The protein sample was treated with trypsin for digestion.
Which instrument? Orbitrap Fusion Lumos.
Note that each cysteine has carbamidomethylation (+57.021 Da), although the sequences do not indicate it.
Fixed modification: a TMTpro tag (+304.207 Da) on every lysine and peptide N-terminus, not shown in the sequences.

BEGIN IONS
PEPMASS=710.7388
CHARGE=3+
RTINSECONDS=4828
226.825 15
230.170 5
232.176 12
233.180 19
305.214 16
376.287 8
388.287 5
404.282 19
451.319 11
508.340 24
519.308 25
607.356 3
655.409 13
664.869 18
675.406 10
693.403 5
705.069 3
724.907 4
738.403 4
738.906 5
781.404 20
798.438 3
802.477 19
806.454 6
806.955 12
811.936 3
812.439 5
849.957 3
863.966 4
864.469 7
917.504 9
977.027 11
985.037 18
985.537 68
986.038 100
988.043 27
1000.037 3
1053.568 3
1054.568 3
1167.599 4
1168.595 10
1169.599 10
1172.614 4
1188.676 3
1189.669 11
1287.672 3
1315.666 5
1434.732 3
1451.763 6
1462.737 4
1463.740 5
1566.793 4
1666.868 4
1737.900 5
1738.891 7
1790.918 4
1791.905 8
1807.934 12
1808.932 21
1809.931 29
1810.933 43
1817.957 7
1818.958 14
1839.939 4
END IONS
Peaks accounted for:
305.214	tag ion
376.287	a1
404.282	b1
451.319	y1
508.340	y2
519.308	b2
607.356	b5++
655.409	y3
664.869	b6++
675.406	y6++
705.069	precursor-NH3+++
738.403	b7++
738.906	b7++ M+1
781.404	b4
802.477	y4
806.454	y8++
806.955	y8++ M+1
811.936	b8++
812.439	b8++ M+1
863.966	y9++
864.469	y9++ M+1
917.504	y5
Call: VDFDKDFFGK
Match confidence: secure, 99%
Lower-ranked matches: n/a
Mods: only the fixed ones
Monoisotopic mass: 2129.1979 Da
Error: -1.6 ppm
Share of listed intensity explained: 31%
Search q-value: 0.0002
Observed mass: 2129.195 Da
Stretches of unproven order: F3-D4